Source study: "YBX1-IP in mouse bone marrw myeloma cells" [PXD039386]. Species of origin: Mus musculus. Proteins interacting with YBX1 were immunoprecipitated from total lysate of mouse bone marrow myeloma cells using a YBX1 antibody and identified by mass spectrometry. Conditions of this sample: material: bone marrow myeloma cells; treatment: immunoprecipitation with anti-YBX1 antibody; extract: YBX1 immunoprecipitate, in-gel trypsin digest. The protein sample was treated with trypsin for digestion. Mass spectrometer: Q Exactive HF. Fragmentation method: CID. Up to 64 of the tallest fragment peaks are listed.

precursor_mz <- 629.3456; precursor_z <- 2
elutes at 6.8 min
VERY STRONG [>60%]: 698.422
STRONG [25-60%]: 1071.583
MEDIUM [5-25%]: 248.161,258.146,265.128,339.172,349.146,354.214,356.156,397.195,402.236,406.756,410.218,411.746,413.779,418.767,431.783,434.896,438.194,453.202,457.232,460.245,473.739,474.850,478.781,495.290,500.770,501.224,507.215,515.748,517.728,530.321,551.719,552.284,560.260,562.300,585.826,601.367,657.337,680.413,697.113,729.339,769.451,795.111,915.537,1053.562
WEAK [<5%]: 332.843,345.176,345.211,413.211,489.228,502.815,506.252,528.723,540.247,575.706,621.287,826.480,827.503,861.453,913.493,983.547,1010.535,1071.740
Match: SVASSQPAKPTK(+57.02) (confidence 35%); else SVASSQPAK(+57.02)PTK (confidence 25%)
Too few site-determining ions to place the modification firmly.
Assignments, assuming the first:
698.422  y6
1071.583  y10
402.236  y3
560.260  b6
500.770  y9²⁺
601.367  y5
680.413  y6-H2O
258.146  b3
585.826  y11²⁺
495.290  internal PAKPT
530.321  y4
1053.562  y10-H2O
345.176  b4
913.493  y8
826.480  y7